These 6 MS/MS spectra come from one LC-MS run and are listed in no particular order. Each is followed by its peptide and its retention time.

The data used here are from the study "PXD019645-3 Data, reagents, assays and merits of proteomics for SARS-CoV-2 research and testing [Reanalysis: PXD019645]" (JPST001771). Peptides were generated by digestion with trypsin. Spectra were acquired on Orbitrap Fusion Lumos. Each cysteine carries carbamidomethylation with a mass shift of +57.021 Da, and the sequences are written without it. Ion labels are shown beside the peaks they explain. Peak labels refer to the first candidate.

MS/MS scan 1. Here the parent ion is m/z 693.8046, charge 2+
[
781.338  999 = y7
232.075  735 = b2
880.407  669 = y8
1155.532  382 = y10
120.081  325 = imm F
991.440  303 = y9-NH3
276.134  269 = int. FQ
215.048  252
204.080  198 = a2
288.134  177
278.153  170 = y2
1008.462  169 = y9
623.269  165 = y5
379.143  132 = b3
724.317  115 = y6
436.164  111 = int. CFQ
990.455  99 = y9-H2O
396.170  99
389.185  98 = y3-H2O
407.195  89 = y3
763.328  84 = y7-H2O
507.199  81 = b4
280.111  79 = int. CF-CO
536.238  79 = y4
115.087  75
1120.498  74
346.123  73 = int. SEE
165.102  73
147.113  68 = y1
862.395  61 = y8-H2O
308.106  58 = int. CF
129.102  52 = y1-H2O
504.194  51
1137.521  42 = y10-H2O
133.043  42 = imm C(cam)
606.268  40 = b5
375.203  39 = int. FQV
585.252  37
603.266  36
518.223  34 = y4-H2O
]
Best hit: ACFQVGTSEEMK [0.99]
Retention time: 7.4 min

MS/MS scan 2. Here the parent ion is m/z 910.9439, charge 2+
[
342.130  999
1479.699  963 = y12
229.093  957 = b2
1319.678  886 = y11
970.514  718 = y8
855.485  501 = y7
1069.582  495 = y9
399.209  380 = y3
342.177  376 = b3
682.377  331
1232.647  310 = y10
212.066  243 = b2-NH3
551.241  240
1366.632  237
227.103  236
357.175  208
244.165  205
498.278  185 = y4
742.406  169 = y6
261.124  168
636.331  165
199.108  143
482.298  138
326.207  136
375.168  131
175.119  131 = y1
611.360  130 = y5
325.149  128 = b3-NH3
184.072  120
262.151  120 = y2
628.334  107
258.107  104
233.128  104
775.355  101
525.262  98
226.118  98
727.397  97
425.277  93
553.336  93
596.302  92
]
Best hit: NNICSYVDLMLVHSR [0.99]
Retention time: 12.9 min

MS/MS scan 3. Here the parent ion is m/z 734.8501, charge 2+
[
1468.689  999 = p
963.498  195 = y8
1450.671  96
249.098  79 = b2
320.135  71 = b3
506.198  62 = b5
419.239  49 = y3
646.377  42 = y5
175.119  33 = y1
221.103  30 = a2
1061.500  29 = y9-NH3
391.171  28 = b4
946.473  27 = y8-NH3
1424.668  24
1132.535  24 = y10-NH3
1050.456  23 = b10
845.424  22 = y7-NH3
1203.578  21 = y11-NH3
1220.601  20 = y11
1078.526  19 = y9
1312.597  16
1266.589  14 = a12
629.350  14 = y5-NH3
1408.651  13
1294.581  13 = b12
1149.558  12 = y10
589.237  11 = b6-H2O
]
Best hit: (pyro)-QHAADTSEARPFR [0.99]
Retention time: 4.6 min

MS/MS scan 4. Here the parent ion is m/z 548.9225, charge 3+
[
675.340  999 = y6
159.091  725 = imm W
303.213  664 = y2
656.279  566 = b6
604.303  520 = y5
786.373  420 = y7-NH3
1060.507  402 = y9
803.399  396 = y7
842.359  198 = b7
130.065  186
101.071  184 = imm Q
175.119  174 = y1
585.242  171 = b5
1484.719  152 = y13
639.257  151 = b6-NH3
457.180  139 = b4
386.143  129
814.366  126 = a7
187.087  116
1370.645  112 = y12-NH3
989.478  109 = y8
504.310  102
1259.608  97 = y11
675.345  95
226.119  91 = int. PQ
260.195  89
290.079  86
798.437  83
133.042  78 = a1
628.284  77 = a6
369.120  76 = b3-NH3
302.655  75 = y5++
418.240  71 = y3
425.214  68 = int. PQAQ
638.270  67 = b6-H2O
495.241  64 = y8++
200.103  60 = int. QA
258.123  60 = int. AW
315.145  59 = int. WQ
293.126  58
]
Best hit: CPQAQAWQAGEDKR [0.99]
Retention time: 4.3 min

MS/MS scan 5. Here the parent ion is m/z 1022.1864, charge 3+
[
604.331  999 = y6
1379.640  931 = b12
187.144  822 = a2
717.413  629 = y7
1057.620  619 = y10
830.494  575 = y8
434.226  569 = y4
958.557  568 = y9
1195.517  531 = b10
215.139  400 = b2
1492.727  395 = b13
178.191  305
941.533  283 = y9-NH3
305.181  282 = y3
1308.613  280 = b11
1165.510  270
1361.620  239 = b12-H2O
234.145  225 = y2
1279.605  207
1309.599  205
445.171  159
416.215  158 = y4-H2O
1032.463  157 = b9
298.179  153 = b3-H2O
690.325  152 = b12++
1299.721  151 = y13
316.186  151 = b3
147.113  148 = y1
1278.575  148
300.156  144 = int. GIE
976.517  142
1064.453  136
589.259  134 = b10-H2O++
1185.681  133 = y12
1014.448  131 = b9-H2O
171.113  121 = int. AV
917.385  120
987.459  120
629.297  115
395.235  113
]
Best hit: TLTFCQGSHYLAIASDNGAVQLLGIEASK [0.99]
Retention time: 14.8 min

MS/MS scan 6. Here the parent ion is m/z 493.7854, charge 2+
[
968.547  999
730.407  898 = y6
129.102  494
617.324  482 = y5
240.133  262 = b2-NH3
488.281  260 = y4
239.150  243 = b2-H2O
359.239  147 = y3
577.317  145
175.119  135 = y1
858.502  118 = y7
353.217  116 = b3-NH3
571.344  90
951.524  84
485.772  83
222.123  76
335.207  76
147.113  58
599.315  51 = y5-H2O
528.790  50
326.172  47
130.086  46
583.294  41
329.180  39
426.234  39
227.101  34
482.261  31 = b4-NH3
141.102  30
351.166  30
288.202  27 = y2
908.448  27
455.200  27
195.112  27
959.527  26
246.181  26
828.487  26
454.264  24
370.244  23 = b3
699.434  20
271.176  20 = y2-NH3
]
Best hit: QKLEEALR [0.99]
Likely co-fragmented peptide: KEAPPMEKPEVVK, 3+, precursor 494.61. Ions: 147.113 (y1), 246.181 (y2), 329.180 (b3), 426.234 (b4), 571.344 (y5), 699.434 (y6), 959.527 (y8)
Retention time: 4.2 min